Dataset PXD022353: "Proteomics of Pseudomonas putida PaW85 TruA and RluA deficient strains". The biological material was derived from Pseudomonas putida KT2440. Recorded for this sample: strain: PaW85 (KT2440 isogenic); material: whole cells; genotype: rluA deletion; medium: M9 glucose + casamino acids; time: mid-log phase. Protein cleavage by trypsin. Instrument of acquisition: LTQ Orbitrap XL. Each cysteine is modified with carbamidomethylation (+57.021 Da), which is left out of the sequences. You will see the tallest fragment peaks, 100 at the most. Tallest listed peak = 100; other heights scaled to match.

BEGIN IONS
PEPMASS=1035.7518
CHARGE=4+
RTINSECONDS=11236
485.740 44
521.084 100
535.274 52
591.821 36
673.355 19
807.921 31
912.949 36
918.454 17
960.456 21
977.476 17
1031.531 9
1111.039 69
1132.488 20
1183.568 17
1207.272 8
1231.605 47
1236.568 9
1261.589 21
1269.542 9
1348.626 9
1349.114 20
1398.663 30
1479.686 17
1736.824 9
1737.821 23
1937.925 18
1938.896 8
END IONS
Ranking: {"HDLAVEAPHVLYVDESGSPEGLPVVFIHGGPGAGCDAQSR": "60%", "another sequence or form": "40%"}
Labelled peaks: {"485.74": "b9++", "535.27": "b10++", "591.82": "b11++", "673.36": "b12++", "912.95": "y18++", "960.46": "b18++", "1111.04": "y22++", "1132.49": "y12+", "1269.54": "y13+", "1348.63": "y27++", "1479.69": "y29++"}